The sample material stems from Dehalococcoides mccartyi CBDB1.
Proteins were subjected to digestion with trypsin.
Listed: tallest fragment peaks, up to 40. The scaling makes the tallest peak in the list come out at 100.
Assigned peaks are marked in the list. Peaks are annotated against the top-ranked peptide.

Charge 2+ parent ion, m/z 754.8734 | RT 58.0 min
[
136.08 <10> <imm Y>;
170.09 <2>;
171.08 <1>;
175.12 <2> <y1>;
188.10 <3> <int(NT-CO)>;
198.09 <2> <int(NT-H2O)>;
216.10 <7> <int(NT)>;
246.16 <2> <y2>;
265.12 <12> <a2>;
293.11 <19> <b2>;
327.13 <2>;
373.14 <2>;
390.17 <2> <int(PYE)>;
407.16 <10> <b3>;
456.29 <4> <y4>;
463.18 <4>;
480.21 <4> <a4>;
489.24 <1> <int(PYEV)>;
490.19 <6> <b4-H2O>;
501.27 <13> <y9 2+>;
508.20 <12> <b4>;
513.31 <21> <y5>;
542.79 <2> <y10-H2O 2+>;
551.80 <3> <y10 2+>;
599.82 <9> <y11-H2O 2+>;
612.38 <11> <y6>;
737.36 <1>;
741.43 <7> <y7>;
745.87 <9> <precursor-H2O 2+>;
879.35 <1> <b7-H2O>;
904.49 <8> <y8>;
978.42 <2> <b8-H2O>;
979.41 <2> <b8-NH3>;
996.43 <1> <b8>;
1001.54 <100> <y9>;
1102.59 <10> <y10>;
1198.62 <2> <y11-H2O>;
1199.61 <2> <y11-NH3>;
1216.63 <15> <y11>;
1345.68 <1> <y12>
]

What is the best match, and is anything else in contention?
{"YENTPYEVGPLAR": "99%"}

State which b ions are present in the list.
b2, b3, b4 and b8.